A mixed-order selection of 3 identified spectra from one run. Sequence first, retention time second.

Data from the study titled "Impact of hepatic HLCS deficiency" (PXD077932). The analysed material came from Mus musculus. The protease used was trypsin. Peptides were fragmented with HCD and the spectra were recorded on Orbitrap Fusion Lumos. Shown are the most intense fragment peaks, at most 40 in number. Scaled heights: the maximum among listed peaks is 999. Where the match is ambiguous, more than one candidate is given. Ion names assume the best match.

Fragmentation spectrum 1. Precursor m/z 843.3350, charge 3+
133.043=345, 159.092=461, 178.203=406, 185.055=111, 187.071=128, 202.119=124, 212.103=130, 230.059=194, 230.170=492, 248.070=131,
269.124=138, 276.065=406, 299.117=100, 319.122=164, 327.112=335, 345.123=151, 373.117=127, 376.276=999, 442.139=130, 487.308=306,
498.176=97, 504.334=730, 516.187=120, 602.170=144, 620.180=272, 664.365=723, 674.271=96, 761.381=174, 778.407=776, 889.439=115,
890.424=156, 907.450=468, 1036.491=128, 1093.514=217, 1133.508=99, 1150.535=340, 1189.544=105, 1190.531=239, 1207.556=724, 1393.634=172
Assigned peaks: 376.276 [y1 +K[TMT6plex]] | 504.334 [y2 +Q] | 664.365 [y3 +C[Carbamidomethyl]] | 778.407 [y4 +N] | 907.450 [y5 +E] | 1036.491 [y6 +E] | 1093.514 [y7 +G] | 1150.535 [y8 +G] | 1207.556 [y9 +G] | 1393.634 [y10 +W] | 276.065 [b2 +C[Carbamidomethyl]D] | 373.117 [b3 +P] | 620.180 [b5 +SC[Carbamidomethyl]] | 487.308 [y2-NH3] | 761.381 [y4-NH3] | 889.439 [y5-H2O] | 890.424 [y5-NH3] | 1133.508 [y8-NH3] | 1189.544 [y9-H2O] | 1190.531 [y9-NH3] | 442.139 [b4-H2O] | 602.170 [b5-H2O] | 133.043 [a1] | 248.070 [a2] | 345.123 [a3] | 187.071 [GE internal] | 212.103 [PN internal] | 269.124 [PNG internal] | 516.187 [PNGSC[Carbamidomethyl] internal] | 159.092 [immonium W] | 230.170 [cleaved tag]
Match: C[Carbamidomethyl]DPSC[Carbamidomethyl]PNGSC[Carbamidomethyl]WGGGEENC[Carbamidomethyl]QK[TMT6plex]
Reliability: 99%
Retention time: 36.3 min

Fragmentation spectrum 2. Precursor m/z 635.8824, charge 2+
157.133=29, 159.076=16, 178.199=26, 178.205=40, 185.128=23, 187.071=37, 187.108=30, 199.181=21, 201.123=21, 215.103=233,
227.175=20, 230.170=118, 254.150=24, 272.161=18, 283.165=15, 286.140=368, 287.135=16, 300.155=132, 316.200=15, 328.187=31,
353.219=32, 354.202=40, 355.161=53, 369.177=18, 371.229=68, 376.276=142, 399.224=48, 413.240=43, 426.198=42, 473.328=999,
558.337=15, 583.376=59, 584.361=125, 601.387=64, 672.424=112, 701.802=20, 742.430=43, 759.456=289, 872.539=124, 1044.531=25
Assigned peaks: 376.276 [y1 +K[TMT6plex]] | 473.328 [y2 +P] | 601.387 [y3 +Q] | 672.424 [y4 +A] | 759.456 [y5 +S] | 872.539 [y6 +L] | 215.103 [b2 +VD] | 286.140 [b3 +A] | 399.224 [b4 +L] | 583.376 [y3-H2O] | 584.361 [y3-NH3] | 742.430 [y5-NH3] | 371.229 [y5-H2O^2] | 187.108 [a2] | 157.133 [AL-CO internal] | 159.076 [SA internal] | 185.128 [AL internal] | 187.071 [DA internal] | 199.181 [LL-CO internal] | 201.123 [LS internal] | 227.175 [LL internal] | 254.150 [LSA-H2O internal] | 272.161 [LSA internal] | 287.135 [SAQ internal] | 300.155 [DAL internal] | 413.240 [DALL internal] | 230.170 [cleaved tag]
Match: VDALLSAQPK[TMT6plex]
Reliability: 99%
Retention time: 43.6 min

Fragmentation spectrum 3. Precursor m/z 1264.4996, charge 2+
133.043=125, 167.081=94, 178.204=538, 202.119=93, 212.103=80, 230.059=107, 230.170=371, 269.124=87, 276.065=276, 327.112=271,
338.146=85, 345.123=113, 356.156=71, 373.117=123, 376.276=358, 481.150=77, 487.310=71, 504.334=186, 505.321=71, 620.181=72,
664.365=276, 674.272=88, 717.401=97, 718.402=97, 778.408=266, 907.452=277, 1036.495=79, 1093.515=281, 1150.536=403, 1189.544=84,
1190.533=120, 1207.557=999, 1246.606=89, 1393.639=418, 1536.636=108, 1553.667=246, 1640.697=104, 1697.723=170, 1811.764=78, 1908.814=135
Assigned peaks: 376.276 [y1 +K[TMT6plex]] | 504.334 [y2 +Q] | 664.365 [y3 +C[Carbamidomethyl]] | 778.408 [y4 +N] | 907.452 [y5 +E] | 1036.495 [y6 +E] | 1093.515 [y7 +G] | 1150.536 [y8 +G] | 1207.557 [y9 +G] | 1393.639 [y10 +W] | 1553.667 [y11 +C[Carbamidomethyl]] | 1640.697 [y12 +S] | 1697.723 [y13 +G] | 1811.764 [y14 +N] | 1908.814 [y15 +P] | 276.065 [b2 +C[Carbamidomethyl]D] | 373.117 [b3 +P] | 620.181 [b5 +SC[Carbamidomethyl]] | 487.310 [y2-NH3] | 1189.544 [y9-H2O] | 1190.533 [y9-NH3] | 1536.636 [y11-NH3] | 133.043 [a1] | 345.123 [a3] | 212.103 [PN internal] | 269.124 [PNG internal] | 356.156 [PNGS internal] | 230.170 [cleaved tag]
Match: C[Carbamidomethyl]DPSC[Carbamidomethyl]PNGSC[Carbamidomethyl]WGGGEENC[Carbamidomethyl]QK[TMT6plex]
Reliability: 99%
Retention time: 36.4 min